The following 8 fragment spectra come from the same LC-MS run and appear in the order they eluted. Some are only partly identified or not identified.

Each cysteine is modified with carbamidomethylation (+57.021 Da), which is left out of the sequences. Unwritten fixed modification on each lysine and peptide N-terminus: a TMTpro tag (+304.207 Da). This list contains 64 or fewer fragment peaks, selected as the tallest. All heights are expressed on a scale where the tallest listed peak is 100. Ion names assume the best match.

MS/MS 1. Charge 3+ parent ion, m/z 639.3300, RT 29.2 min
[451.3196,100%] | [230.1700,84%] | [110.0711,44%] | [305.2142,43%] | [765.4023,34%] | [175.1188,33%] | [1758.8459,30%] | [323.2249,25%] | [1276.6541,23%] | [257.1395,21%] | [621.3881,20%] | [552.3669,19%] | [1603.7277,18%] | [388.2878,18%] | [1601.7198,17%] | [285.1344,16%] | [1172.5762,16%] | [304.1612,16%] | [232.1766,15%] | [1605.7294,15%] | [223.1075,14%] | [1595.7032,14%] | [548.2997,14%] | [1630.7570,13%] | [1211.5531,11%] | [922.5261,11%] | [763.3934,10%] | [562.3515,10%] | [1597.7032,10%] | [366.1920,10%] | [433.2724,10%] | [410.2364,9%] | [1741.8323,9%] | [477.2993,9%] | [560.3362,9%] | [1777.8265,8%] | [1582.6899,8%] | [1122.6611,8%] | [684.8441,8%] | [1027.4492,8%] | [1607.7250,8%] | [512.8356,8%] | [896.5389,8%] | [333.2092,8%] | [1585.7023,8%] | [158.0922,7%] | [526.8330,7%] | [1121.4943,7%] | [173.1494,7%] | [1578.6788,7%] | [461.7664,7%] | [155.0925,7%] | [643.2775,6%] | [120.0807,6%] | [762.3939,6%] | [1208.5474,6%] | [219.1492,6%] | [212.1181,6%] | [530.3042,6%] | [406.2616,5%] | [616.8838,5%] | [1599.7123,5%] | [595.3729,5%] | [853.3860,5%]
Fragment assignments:
m/z 175.12: y1
m/z 304.16: y2
m/z 922.53: y5
m/z 461.77: y5++
m/z 684.84: y8++
m/z 433.27: b1
m/z 548.30: b2
m/z 158.09: y1-NH3
m/z 305.21: whole tag
Peptide matches:
1. QDNNW(diox)GKEER	low, 40%
Precursor neutral mass: 1914.968 Da

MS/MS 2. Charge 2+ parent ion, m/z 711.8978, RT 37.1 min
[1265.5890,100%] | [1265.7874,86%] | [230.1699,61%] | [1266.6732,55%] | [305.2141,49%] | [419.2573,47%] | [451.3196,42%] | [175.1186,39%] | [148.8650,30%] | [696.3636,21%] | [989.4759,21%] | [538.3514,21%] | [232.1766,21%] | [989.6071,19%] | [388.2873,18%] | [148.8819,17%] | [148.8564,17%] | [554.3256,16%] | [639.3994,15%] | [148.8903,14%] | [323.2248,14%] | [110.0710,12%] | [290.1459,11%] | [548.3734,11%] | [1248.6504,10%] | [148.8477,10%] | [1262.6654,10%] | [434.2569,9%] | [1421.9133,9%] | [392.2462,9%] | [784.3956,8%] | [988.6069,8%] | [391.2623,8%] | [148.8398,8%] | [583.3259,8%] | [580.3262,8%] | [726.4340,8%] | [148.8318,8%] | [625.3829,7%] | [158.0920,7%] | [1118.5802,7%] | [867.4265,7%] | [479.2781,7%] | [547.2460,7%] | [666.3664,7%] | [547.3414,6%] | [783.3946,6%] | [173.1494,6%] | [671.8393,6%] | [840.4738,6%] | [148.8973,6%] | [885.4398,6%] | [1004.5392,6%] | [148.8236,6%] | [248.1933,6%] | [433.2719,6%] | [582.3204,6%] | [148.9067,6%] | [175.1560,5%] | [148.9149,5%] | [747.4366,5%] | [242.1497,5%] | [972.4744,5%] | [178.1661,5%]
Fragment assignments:
m/z 451.32: y1
m/z 538.35: y2
m/z 639.40: y3
m/z 726.43: y4
m/z 840.47: y5
m/z 419.26: b1
m/z 582.32: b2
m/z 696.36: b3
m/z 783.39: b4
m/z 391.26: a1
m/z 554.33: a2
m/z 305.21: whole tag
m/z 583.33: b2 iso1
m/z 784.40: b4 iso1
Peptide matches:
1. NYNSTSK isolated at M+1	very high, 99%
Explained intensity: 25%; Bond coverage: 6 of 6; Protein match: Anaphase-promoting complex subunit 4 (Anapc4, Q91W96); Taxon: Mus musculus; Precursor neutral mass: 1421.781 Da (M+1 peak); Order not fixed by the main ion series: none

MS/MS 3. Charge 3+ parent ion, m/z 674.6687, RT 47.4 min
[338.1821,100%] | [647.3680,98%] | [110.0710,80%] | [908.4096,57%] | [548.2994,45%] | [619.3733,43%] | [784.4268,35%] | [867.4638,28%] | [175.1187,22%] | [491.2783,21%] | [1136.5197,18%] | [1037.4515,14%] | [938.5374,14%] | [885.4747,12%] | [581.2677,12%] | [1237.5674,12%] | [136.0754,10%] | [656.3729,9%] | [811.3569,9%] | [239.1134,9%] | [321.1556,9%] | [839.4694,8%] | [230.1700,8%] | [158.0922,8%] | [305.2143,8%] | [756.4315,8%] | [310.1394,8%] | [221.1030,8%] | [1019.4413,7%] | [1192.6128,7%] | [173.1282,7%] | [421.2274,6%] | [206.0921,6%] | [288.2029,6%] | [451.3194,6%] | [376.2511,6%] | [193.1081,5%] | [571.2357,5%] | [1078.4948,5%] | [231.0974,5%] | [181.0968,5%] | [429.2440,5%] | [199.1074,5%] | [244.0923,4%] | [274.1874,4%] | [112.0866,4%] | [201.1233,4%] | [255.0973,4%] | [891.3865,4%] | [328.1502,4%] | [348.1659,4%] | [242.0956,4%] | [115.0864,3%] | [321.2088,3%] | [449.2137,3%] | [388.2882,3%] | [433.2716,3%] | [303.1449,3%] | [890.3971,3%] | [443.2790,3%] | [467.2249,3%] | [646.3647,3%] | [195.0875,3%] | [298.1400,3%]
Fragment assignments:
m/z 175.12: y1
m/z 338.18: y2
m/z 581.27: y5
m/z 811.36: y7
m/z 908.41: y8
m/z 1037.45: y9
m/z 1136.52: y10
m/z 1237.57: y11
m/z 376.25: b1
m/z 491.28: b2
m/z 548.30: b3
m/z 647.37: b4
m/z 784.43: b5
m/z 885.47: b6
m/z 158.09: y1-NH3
m/z 321.16: y2-NH3
m/z 890.40: y8-H2O
m/z 891.39: y8-NH3
m/z 1019.44: y9-H2O
m/z 867.46: b6-H2O
m/z 619.37: a4
m/z 756.43: a5
m/z 173.13: TV-CO internal
m/z 181.10: PT-H2O internal
m/z 199.11: PT internal
m/z 201.12: TV internal
m/z 221.10: HT-H2O internal
m/z 231.10: TE internal
m/z 239.11: HT internal
m/z 244.09: AGD internal
m/z 310.14: EPT-H2O internal
m/z 328.15: EPT internal
m/z 467.22: HTVE internal
m/z 571.24: PTEAGD internal
m/z 110.07: imm(H)
m/z 112.09: imm(R-NH3)
m/z 136.08: imm(Y)
m/z 305.21: whole tag
Peptide matches:
1. ADGVHTVEPTEAGDYR isolated at M+1	very high, 99%
Explained intensity: 85%; Bond coverage: 12 of 15; Protein match: Transmembrane emp24 domain-containing protein 1 (Tmed1, Q3V009); Taxon: Mus musculus; Precursor neutral mass: 2020.984 Da (M+1 peak); Order not fixed by the main ion series: T10-E11, A12-D14

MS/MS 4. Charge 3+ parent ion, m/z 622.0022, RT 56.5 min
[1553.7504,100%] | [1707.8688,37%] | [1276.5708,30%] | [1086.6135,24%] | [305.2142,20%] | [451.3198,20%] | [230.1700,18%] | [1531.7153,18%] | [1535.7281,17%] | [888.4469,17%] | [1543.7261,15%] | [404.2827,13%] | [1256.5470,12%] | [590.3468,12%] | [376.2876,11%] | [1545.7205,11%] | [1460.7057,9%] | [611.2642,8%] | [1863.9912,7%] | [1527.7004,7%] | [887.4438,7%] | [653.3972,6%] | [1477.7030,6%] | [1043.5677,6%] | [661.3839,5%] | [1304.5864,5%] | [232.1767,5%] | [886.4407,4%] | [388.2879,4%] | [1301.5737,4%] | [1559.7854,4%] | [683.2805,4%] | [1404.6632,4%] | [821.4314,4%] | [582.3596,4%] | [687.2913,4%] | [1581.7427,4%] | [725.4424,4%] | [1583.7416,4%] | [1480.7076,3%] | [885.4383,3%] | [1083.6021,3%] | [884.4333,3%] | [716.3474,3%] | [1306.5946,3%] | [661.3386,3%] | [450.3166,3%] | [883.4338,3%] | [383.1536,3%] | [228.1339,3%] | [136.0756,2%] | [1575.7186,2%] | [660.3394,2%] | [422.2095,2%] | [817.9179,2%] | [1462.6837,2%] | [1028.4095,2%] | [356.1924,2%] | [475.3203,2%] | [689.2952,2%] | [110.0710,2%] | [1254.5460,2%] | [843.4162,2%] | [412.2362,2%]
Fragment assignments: none made
Peptide matches: not identified
Precursor neutral mass: 1862.985 Da

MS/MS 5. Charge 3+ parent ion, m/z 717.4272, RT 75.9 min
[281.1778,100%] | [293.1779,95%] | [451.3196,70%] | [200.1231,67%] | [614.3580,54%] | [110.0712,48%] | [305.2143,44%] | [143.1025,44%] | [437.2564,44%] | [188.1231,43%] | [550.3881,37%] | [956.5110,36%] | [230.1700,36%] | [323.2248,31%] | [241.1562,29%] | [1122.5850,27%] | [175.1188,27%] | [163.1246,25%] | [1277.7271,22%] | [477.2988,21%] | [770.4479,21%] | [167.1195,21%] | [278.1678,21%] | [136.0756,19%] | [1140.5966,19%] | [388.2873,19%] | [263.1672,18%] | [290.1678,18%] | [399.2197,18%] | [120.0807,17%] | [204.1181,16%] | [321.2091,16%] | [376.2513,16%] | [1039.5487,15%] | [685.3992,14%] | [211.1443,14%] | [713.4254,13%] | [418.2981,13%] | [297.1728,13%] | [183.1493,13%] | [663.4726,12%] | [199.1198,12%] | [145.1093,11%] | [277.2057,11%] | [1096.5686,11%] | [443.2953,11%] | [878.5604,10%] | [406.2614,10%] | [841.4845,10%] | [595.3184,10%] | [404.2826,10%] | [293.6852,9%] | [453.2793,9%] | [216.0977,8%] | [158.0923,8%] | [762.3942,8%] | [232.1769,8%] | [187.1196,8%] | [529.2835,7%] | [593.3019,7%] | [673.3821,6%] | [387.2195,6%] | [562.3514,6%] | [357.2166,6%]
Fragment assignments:
m/z 451.32: y1
m/z 550.39: y2
m/z 663.47: y3
m/z 878.56: y5
m/z 376.25: b1
m/z 477.30: b2
m/z 614.36: b3
m/z 713.43: b4
m/z 357.22: b4++
m/z 770.45: b5
m/z 841.48: b6
m/z 956.51: b7
m/z 529.28: b8++
m/z 1039.55: b8-H2O
m/z 1140.60: b9-H2O
m/z 110.07: imm(H)
m/z 305.21: whole tag
Peptide matches:
1. ATHVGADTTLSQIVK isolated at M+1	high, 90%
Explained intensity: 30%; Bond coverage: 12 of 14; Protein match: Copper-transporting ATPase 1 (Atp7a, Q64430); Taxon: Mus musculus; Precursor neutral mass: 2149.260 Da (M+1 peak); Order not fixed by the main ion series: T9-L10, S11-Q12

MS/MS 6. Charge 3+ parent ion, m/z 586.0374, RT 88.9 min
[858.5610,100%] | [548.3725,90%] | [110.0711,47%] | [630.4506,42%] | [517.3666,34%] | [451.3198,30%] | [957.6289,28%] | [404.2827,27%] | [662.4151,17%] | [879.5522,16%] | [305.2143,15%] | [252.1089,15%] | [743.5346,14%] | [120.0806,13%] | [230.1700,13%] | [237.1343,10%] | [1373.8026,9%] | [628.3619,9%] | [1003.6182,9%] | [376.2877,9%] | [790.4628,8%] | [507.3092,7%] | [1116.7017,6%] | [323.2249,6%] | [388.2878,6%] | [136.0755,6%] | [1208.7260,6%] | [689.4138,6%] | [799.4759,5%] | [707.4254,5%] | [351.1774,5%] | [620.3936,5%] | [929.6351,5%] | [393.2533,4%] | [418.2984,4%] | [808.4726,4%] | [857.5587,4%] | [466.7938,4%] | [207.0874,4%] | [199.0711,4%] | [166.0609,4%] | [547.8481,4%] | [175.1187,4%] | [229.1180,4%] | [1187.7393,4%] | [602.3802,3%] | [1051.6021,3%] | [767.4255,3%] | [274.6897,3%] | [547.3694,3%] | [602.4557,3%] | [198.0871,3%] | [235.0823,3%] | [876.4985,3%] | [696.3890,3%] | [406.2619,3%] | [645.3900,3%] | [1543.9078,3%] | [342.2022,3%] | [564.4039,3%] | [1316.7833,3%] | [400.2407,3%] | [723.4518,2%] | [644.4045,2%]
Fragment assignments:
m/z 451.32: y1
m/z 548.37: y2
m/z 274.69: y2++
m/z 662.42: y3
m/z 799.48: y4
m/z 400.24: y4++
m/z 404.28: b1
m/z 517.37: b2
m/z 630.45: b3
m/z 743.53: b4
m/z 858.56: b5
m/z 957.63: b6
m/z 547.85: b7++
m/z 1208.73: b8
m/z 644.40: y3-H2O
m/z 645.39: y3-NH3
m/z 376.29: a1
m/z 602.46: a3
m/z 929.64: a6
m/z 229.12: LD internal
m/z 237.13: VH internal
m/z 252.11: HN internal
m/z 342.20: LLD internal
m/z 351.18: VHN internal
m/z 110.07: imm(H)
m/z 305.21: whole tag
Peptide matches:
1. VLLLDVHNPK	very high, 99%
Precursor error: -0.0 ppm; Explained intensity: 72%; Bond coverage: 9 of 9; Protein match: Peptidyl-prolyl cis-trans isomerase FKBP10 (Fkbp10, Q61576); Taxon: Mus musculus; Precursor neutral mass: 1755.090 Da; Order not fixed by the main ion series: none

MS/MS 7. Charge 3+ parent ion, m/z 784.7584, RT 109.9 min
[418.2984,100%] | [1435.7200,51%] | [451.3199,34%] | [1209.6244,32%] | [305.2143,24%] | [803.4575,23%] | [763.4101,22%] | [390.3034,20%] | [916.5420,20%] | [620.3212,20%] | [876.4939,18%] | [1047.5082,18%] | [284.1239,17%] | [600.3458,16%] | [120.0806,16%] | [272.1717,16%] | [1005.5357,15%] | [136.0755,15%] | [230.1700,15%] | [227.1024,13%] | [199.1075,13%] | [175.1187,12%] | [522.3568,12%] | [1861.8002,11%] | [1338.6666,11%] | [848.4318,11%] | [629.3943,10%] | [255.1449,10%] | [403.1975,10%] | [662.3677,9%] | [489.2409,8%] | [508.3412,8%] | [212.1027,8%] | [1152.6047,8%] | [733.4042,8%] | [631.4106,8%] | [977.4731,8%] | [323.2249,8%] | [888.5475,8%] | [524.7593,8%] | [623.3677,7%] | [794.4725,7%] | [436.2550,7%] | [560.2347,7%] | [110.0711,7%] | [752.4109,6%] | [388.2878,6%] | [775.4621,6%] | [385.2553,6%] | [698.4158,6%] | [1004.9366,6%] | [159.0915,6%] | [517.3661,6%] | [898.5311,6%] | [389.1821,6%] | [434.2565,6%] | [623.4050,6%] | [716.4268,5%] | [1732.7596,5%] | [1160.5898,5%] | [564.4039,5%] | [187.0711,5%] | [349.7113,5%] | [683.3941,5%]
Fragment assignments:
m/z 175.12: y1
m/z 272.17: y2
m/z 385.26: y3
m/z 600.35: y5
m/z 763.41: y6
m/z 876.49: y7
m/z 1005.54: y8
m/z 1152.60: y9
m/z 1209.62: y10
m/z 1338.67: y11
m/z 1435.72: y12
m/z 418.30: b1
m/z 629.39: b3
m/z 716.43: b4
m/z 803.46: b5
m/z 916.54: b6
m/z 255.14: y2-NH3
m/z 698.42: b4-H2O
m/z 898.53: b6-H2O
m/z 390.30: a1
m/z 775.46: a5
m/z 888.55: a6
m/z 187.07: EG internal
m/z 199.11: PE-CO internal
m/z 212.10: PN internal
m/z 227.10: PE internal
m/z 284.12: PEG internal
m/z 560.23: PEGFE internal
m/z 120.08: imm(F)
m/z 136.08: imm(Y)
m/z 305.21: whole tag
Peptide matches:
1. LPNSSLPEGFELYSQLPR isolated at M+1	very high, 99%
Explained intensity: 65%; Bond coverage: 15 of 17; Protein match: RNA polymerase II-associated protein 1 (Rpap1, Q80TE0); Taxon: Mus musculus; Precursor neutral mass: 2351.253 Da (M+1 peak); Order not fixed by the main ion series: P2-N3, S14-Q15

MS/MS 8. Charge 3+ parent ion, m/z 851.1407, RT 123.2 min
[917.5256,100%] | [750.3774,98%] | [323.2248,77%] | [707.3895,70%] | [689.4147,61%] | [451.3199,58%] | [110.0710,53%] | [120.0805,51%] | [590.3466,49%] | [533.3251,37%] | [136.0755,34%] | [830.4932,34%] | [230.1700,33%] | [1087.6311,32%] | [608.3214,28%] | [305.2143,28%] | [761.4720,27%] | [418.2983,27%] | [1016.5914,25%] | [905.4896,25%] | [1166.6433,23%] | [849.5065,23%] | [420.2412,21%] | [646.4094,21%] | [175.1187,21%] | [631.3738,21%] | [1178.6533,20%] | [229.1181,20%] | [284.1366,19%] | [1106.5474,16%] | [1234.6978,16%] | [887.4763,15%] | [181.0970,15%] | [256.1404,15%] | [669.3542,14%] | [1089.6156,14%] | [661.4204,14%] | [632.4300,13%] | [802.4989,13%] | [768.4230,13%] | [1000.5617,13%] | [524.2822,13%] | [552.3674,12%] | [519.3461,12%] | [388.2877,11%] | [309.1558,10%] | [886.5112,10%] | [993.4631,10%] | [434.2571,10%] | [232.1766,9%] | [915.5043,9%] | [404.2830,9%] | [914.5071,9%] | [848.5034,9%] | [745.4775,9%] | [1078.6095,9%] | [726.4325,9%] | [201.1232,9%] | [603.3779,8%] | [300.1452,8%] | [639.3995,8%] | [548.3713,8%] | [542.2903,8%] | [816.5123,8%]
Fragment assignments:
m/z 175.12: y1
m/z 524.28: y4
m/z 750.38: y6
m/z 993.46: y8
m/z 1106.55: y9
m/z 608.32: b3
m/z 707.39: b4
m/z 905.49: b6
m/z 1089.62: b8
m/z 887.48: b6-H2O
m/z 1000.56: b7-H2O
m/z 136.08: imm(Y)
m/z 305.21: whole tag
Peptide matches:
1. SSEVPTLALQLLQDPESYVR isolated at M+2	high, 90%
Explained intensity: 25%; Bond coverage: 9 of 19; Protein match: Integrator complex assembly factor BRAT1 (Brat1, Q8C3R1); Taxon: Mus musculus; Precursor neutral mass: 2550.400 Da (M+2 peak); Order not fixed by the main ion series: S1-E3, P5-T6, L7-A8, L9-L11, Q13-D14, P15-E16, S17-V19

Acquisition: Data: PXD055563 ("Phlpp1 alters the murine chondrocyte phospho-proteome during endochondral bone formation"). The material is from Mus musculus. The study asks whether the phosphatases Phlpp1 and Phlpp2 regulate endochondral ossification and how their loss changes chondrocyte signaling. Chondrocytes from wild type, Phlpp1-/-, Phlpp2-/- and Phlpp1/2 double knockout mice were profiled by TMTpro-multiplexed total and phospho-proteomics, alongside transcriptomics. Peptides were generated by digestion with trypsin. Instrument: Orbitrap Fusion Lumos.